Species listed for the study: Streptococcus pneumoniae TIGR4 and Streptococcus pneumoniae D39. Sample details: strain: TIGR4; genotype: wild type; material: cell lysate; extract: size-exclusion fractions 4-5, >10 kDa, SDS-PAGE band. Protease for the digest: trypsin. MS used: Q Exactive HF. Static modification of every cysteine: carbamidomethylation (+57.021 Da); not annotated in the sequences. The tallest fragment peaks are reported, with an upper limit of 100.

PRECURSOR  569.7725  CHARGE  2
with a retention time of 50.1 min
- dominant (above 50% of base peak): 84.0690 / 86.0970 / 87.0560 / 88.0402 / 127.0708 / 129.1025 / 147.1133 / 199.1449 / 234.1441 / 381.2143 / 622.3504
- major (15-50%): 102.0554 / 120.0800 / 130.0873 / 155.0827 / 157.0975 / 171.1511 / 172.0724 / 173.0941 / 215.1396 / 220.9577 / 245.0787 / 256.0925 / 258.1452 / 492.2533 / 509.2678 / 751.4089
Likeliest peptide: NGTDELQFSK
Estimated confidence: high
Molecular formula: C48H75N13O19 | Calculated mass: 1137.5302 Da | Explained intensity: 67% | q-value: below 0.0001 | Taxon: Streptococcus pneumoniae | Precursor neutral mass: 1137.530 Da | Residues whose order the peaks leave open: N1-G2, T3-D4
Ions assigned:
m/z 86.0970: immonium L/I
m/z 381.2143: y3
m/z 147.1133: y1
m/z 88.0402: immonium D
m/z 234.1441: y2
m/z 129.1025: y1-H2O
m/z 622.3504: y5
m/z 87.0560: a1
m/z 509.2678: y4
m/z 492.2533: y4-NH3
m/z 172.0724: b2
m/z 245.0787: internal DE
m/z 256.0925: b3-NH3
m/z 130.0873: y1-NH3
m/z 120.0800: immonium F
m/z 751.4089: y6
m/z 102.0554: immonium E